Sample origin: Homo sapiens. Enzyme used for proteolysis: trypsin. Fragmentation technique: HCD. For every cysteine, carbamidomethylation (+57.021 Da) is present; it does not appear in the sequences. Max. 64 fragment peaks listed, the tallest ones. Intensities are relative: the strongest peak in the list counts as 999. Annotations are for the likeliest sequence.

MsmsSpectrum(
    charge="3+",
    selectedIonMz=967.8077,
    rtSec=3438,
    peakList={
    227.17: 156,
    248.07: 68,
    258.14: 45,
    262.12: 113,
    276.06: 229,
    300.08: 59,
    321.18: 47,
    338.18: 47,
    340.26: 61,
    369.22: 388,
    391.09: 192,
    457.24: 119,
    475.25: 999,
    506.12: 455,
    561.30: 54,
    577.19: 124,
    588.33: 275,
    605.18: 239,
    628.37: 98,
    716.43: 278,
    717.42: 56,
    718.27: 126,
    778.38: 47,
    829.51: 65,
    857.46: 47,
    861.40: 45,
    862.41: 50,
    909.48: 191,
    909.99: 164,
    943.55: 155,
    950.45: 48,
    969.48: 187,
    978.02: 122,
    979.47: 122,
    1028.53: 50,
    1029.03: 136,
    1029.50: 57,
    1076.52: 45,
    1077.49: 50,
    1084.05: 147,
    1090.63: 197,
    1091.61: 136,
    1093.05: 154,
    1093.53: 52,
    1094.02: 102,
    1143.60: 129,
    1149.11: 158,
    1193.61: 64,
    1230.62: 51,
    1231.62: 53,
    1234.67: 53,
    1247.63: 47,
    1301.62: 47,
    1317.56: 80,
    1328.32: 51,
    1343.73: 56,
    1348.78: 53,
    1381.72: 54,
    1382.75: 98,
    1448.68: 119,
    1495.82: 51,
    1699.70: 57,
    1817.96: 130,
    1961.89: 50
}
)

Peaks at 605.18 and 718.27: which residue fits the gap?
That is a gap of 113.09, so it matches leucine or isoleucine (L/I) (residue mass 113.08).

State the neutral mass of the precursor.
2900.401 Da, found by subtracting 1.00728 from the m/z and multiplying the difference by 3.

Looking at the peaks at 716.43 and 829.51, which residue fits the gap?
gap=113.08; residue=leucine or isoleucine (L/I); residue mass=113.08

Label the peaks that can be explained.
321.18 = y3 +SSK | 475.25 = y5 +PG | 588.33 = y6 +L | 716.43 = y7 +K | 829.51 = y8 +I | 943.55 = y9 +N | 1090.63 = y10 +F | 1817.96 = y18 | 909.48 = y18++ | 978.02 = y19++ +H | 1028.53 = y20++ +T | 1149.11 = y22++ +LQ | 276.06 = b2 +DC | 391.09 = b3 +D | 506.12 = b4 +D | 605.18 = b5 +V | 718.27 = b6 +L | 457.24 = y5-H2O | 1084.05 = y21-NH3++ | 1247.63 = y24-NH3++ | 248.07 = a2 | 577.19 = a5 | 258.14 = int(SGI) | 262.12 = int(FN)

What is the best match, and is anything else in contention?
DCDDVLQTHPSGTQSGIFNIKLPGSSK
Posterior probability: 0.99

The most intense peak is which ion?
The peak at m/z 475.25 belongs to y5, i.e. the last 5 residues (PGSSK), charge 1+.

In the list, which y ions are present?
y3, y5, y6, y7, y8, y9, y10, y18, y19, y20 and y22.

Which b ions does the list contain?
b2, b3, b4, b5 and b6.

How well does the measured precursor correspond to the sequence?
The calculated m/z equals 967.8064; accordingly, the error equals +1.3 ppm.